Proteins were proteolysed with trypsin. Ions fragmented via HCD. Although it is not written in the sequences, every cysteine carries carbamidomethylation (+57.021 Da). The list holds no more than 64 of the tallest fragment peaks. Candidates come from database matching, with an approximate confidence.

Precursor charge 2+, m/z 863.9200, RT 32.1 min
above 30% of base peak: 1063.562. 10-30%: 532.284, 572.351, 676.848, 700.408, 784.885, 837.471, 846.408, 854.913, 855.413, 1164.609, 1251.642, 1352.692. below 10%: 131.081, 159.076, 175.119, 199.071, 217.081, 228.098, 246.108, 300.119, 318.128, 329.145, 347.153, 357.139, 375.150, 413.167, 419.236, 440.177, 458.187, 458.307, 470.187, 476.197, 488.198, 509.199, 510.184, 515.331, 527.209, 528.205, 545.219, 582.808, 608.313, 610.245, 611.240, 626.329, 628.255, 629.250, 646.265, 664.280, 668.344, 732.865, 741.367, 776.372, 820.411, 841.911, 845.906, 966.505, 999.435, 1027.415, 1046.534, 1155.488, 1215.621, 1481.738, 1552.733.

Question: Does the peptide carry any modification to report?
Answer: Nope.

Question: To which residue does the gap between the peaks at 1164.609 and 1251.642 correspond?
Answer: Gap: 87.033 | Match: serine (S) | Residue mass: 87.032

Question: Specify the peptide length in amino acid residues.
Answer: 17 amino acid residues.

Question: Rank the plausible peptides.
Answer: SASETSTPEHQGGGLLR
Estimated confidence: high

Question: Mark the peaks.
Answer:
175.119  y1
458.307  y4
515.331  y5
572.351  y6
700.408  y7
837.471  y8
419.236  y8++
966.505  y9
1063.562  y10
532.284  y10++
1164.609  y11
582.808  y11++
1251.642  y12
626.329  y12++
1352.692  y13
676.848  y13++
1481.738  y14
741.367  y14++
784.885  y15++
820.411  y16++
159.076  b2
246.108  b3
375.150  b4
476.197  b5
664.280  b7
1155.488  b11
1552.733  b16
1046.534  y10-NH3
776.372  y15-NH3++
228.098  b3-H2O
357.139  b4-H2O
458.187  b5-H2O
545.219  b6-H2O
646.265  b7-H2O
131.081  a2
347.153  a4
854.913  precursor-H2O++
855.413  precursor-NH3++
199.071  int SE-H2O
217.081  int SE
300.119  int SET-H2O
318.128  int SET

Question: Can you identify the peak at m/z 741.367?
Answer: Ion: y14++. m/z: 741.367. Corresponds to the last 14 residues (ETSTPEHQGGGLLR), charge 2+.